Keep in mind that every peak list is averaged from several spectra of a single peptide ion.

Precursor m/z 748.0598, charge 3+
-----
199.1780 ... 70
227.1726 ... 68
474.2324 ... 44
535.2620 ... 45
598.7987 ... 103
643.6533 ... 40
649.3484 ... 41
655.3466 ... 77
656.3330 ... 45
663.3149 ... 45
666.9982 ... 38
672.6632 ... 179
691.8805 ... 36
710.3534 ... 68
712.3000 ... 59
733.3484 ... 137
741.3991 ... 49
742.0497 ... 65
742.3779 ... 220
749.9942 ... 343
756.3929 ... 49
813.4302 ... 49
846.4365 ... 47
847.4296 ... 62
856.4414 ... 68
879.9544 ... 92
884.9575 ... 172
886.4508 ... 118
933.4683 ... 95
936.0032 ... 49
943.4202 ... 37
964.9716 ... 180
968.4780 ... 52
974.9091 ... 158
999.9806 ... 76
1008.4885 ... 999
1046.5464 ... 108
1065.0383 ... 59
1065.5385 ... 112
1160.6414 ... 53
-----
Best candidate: LISC[Carbamidomethyl]GSINTHLLSLAQGWGSK (confidence 99%)
Modified residues: carbamidomethylation on C4; Formula: C98H160N28O30S; Calculated monoisotopic mass: 2241.1576 Da; Cleavages seen: 10 of 20; Stretches of unproven order: S6-I7, N8-L11, A15-K21
Explained peaks: 1008.49 is y(19)^2, 742.38 is parent-NH3^3, 964.97 is y(18)^2, 672.66 is y(19)^3, 884.96 is y(17)^2, 733.35 is y(7), 1065.54 is y(20)^2 13C, 1046.55 is y(10), 598.80 is b(11)^2, 933.47 is y(9), 655.35 is b(12)^2, 999.98 is y(19)-NH3^2, 199.18 is a(2), 856.44 is y(16)^2, 710.35 is y(20)^3, 227.17 is b(2), 742.05 is parent-H2O^3, 1065.04 is y(20)^2, 756.39 is y(14)^2, 846.44 is y(8), 474.23 is b(4), 643.65 is y(18)^3

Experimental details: The sample analysed here came from Zea mays. Fragmentation type: CID.